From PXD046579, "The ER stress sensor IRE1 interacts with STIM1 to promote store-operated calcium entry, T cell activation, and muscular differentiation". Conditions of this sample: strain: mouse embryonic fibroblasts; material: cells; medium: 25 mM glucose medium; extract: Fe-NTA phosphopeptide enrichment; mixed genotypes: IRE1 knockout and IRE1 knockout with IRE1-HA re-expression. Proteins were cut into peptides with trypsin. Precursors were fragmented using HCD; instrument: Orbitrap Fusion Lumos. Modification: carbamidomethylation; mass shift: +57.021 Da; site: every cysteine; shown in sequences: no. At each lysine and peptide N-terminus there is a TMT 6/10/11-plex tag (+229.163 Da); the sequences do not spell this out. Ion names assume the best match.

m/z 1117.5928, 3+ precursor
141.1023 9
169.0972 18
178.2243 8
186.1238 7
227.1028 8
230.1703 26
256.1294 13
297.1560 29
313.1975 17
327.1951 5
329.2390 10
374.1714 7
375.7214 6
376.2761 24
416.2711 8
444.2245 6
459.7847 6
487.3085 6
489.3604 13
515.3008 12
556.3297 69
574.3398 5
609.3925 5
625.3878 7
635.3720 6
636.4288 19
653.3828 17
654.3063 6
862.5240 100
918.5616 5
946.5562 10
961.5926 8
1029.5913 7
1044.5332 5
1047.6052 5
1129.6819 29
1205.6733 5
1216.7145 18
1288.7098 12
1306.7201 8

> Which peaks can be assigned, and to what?
y1 at 376.28, y2 at 489.36, y3 at 636.43, y5 at 862.52, y6 at 961.59, y8 at 1129.68, y9 at 1216.71, b1 at 329.24, b2 at 416.27, b3 at 487.31, b4 at 654.31, b8 at 1044.53, b4-H3PO4 at 556.33, b5-H3PO4 at 653.38, b8-H3PO4 at 946.56, b9-H3PO4 at 1047.61, b11-H3PO4 at 1205.67, b12-H3PO4 at 1306.72, int. PA-CO at 141.10, int. PA at 169.10, int. PE at 227.10, int. SPA at 256.13, int. PAQ at 297.16, int. PEF at 374.17, int. PAQF at 444.22, intact tag at 230.17

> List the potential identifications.
VSAS(ph)PPPVTASTPAQFTSVSPAVPEFLK
Estimated confidence: 99%

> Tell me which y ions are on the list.
y1, y2, y3, y5, y6, y8 and y9.

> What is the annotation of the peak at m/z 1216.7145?
mz=1216.7145; ion=y9; description=the last 9 residues (SPAVPEFLK), charge 1+